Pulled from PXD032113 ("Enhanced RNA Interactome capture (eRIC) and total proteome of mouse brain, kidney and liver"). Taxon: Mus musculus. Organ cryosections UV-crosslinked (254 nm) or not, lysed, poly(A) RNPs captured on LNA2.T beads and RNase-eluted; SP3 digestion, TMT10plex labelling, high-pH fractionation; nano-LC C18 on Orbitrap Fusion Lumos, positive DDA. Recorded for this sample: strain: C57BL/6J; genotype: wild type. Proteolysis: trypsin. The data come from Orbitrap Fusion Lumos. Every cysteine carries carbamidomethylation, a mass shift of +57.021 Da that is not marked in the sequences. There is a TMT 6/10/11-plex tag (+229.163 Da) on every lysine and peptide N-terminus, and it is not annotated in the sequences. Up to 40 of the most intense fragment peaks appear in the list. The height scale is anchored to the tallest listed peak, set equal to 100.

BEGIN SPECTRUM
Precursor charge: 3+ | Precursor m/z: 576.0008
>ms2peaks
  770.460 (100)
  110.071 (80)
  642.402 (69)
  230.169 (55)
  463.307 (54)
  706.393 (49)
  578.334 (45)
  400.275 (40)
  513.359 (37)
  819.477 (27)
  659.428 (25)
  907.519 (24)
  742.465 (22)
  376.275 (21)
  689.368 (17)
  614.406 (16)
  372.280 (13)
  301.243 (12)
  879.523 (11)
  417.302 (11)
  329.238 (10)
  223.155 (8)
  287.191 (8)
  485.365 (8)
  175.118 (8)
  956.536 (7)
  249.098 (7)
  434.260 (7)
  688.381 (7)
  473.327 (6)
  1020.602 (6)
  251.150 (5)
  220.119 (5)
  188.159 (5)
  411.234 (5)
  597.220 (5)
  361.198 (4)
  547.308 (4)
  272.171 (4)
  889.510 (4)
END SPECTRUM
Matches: {"GLLEQHLQDSK": "secure"}
PTMs: only the fixed ones
Calculated monoisotopic mass: 1724.9827 Da
Precursor error: -1.2 ppm
Explained intensity: 86%
From protein: Nesprin-2 (Syne2, Q6ZWQ0)
Observed mass: 1724.981 Da
Stretches of unproven order: none
Labelled peaks: 110.071 (imm(H)) | 223.155 (y(2)-H2O++) | 230.169 (whole tag) | 251.150 (internal HL) | 287.191 (b(1)) | 372.280 (a(2)) | 376.275 (y(1)) | 400.275 (b(2)) | 463.307 (y(2)) | 485.365 (a(3)) | 513.359 (b(3)) | 578.334 (y(3)) | 614.406 (a(4)) | 642.402 (b(4)) | 688.381 (y(4)-H2O) | 689.368 (y(4)-NH3) | 706.393 (y(4)) | 742.465 (a(5)) | 770.460 (b(5)) | 819.477 (y(5)) | 879.523 (a(6)) | 889.510 (b(6)-H2O) | 907.519 (b(6)) | 956.536 (y(6)) | 1020.602 (b(7))